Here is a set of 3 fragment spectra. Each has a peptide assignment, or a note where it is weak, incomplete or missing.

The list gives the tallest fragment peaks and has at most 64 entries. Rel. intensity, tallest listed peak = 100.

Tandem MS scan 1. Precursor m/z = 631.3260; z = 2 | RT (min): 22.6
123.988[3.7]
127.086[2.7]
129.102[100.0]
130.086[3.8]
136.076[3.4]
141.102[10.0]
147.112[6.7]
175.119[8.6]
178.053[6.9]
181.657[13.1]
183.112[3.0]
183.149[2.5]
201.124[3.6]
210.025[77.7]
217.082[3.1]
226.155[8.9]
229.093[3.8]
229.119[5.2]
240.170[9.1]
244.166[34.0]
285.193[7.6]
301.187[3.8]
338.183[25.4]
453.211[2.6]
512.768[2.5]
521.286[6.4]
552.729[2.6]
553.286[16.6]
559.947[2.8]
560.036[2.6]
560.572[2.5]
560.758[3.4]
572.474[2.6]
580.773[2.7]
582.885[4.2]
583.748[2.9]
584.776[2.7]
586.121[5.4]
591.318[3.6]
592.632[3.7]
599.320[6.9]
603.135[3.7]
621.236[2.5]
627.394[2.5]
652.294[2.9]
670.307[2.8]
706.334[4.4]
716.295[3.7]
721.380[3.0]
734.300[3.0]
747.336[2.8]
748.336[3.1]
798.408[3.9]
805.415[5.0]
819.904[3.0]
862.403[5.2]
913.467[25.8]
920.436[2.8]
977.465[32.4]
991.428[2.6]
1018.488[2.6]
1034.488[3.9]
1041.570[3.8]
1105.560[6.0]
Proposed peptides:
#1 (cam)-VKGDVDM(ox)SLPK, probability 90%
Molecular formula: C53H92N14O19S; Explained intensity: 50%; Bonds covered: 9 of 10
What each peak is: 147.112: y1; 244.166: y2; 591.318: y5; 706.334: y6; 805.415: y7; 920.436: y8; 977.465: y9; 1105.560: y10; 553.286: y10^2; 285.193: b2; 453.211: b8^2; 1018.488: b9; 130.086: y1-NH3; 226.155: y2-H2O; 913.467: y9-CH4SO; 521.286: y10-CH4SO^2; 129.102: a1; 183.112: internal SL-H2O; 201.124: internal SL

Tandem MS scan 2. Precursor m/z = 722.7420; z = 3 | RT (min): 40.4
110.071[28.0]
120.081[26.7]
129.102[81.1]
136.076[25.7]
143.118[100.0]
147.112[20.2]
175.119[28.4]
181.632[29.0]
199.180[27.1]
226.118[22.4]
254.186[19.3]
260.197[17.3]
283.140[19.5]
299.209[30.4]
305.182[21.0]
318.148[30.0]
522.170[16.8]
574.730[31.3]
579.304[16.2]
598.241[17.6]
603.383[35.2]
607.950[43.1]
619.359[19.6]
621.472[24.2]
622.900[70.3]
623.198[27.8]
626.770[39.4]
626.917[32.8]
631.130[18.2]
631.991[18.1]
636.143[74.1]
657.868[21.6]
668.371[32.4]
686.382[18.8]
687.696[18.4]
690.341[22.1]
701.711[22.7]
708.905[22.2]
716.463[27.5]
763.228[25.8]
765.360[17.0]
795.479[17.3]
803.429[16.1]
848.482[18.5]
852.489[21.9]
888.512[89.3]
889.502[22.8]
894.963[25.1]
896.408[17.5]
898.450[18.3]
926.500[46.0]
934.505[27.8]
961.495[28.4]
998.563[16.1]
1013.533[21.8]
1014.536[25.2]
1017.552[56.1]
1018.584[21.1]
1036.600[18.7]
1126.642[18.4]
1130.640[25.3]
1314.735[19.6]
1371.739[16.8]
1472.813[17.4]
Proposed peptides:
#1 (cam)-LKGPQITGPSLEGDLGLKGTK, probability 45%
#2 LK(cam)GPQITGPSLEGDLGLKGTK, probability 30%
The fragments leave the site open.
What each peak is, assuming the first: 147.112: y1; 305.182: y3; 603.383: y6; 716.463: y7; 888.512: y9; 1017.552: y10; 1130.640: y11; 1314.735: y13; 657.868: y13^2; 1371.739: y14; 686.382: y14^2; 1472.813: y15; 934.505: y19^2; 998.563: y20^2; 299.209: b2; 795.479: b7; 852.489: b8; 668.371: b13^2; 129.102: y1-H2O; 848.482: y17-H2O^2; 1018.584: b10-H2O; 143.118: a1; 283.140: internal GPQ

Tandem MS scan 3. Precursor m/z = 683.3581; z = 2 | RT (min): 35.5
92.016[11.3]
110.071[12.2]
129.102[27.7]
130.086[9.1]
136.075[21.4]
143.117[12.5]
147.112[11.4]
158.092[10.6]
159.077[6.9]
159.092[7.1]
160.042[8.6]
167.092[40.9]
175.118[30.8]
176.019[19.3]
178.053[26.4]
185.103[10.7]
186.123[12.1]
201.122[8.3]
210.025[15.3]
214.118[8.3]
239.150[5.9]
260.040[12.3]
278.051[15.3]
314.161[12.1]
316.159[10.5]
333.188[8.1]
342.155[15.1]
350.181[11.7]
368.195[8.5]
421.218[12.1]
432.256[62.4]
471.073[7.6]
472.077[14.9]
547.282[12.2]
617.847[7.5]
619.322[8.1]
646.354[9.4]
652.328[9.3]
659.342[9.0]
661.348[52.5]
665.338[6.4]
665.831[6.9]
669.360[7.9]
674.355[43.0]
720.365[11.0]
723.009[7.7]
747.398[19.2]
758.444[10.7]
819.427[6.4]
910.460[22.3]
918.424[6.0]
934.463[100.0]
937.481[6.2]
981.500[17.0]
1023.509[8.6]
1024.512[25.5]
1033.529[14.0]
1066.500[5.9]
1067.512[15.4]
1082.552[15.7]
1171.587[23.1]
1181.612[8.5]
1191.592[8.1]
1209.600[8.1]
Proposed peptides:
#1 (fo)-RVTAYTVDVTGR, probability 85%
Molecular formula: C58H96N18O20; Explained intensity: 46%; Bonds covered: 10 of 11
What each peak is: 175.118: y1; 333.188: y3; 432.256: y4; 547.282: y5; 646.354: y6; 747.398: y7; 910.460: y8; 981.500: y9; 1082.552: y10; 1181.612: y11; 185.103: b1; 619.322: b5; 720.365: b6; 819.427: b7; 934.463: b8; 1033.529: b9; 1191.592: b11; 158.092: y1-NH3; 316.159: y3-NH3; 368.195: b3-NH3; 674.355: p-H2O^2; 159.077: internal TG; 201.122: internal VT; 136.075: imm Y

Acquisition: Sample organism: Mus musculus. Conditions of this sample: material: keratinocytes; genotype: Cre-inducible TurboID-MAP3K1 transgenic. Proteolytic enzyme: trypsin. Instrument used: Orbitrap Eclipse. Fragmentation used: HCD.